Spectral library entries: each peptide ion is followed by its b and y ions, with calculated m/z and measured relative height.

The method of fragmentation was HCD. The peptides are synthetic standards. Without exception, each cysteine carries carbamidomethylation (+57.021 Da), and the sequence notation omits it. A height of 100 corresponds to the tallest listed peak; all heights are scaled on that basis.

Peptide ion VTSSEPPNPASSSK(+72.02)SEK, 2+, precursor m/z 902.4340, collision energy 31
147.113	4	y1+
201.123	14	b2+
276.155	3	y2+
288.155	4	b3+
363.187	3	y3+
375.187	4	b4+
504.230	3	b5+
553.770	3	y10++
563.304	2	y4+
602.296	3	y11++
650.336	1	y5+
650.823	100	y12++
737.368	2	y6+
802.376	1	y15++
812.378	20	b8+
824.400	2	y7+
895.437	1	y8+
909.431	2	b9+
980.468	1	b10+
992.490	23	y9+
1106.532	1	y10+
1203.585	16	y11+
1300.638	47	y12+
1429.681	1	y13+
1603.745	1	y15+
1657.755	1	b16+

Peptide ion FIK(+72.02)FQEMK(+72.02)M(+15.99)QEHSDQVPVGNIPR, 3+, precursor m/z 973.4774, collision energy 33
175.119	14	y1+
261.160	8	b2+
272.172	25	y2+
376.724	4	y7++
385.256	5	y3+
461.276	39	b3+
499.299	3	y4+
556.320	15	y5+
608.344	4	b4+
655.389	5	y6+
659.847	3	y12++
752.441	100	y7+
851.510	11	y8+
861.915	5	y15++
961.973	5	y16++
979.568	16	y9+
996.486	5	b7+
1027.493	9	y17++
1083.995	4	b16++
1092.015	6	y18++
1094.595	10	y10+
1132.522	3	b17++
1156.044	4	y19++
1181.627	21	y11+
1229.578	7	y20++
1318.686	13	y12+
1329.636	6	y21++
1447.729	7	y13+
1575.787	4	y14+

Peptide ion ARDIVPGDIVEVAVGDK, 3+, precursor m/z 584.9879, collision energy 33
147.113	7	y1+
262.140	5	y2+
319.161	19	y3+
343.172	2	b3+
355.203	7	b7++
412.717	3	b8++
418.230	16	y4+
456.257	10	b4+
465.269	1	y9++
469.259	2	b9++
489.267	22	y5+
518.793	1	b10++
555.325	46	b5+
583.314	2	b11++
588.335	21	y6+
599.819	4	y12++
709.399	3	b7+
717.378	40	y7+
816.446	29	y8+
824.426	100	b8+
929.530	4	y9+
937.510	30	b9+
1036.579	4	b10+
1044.557	2	y10+
1101.579	4	y11+
1165.621	5	b11+
1198.631	1	y12+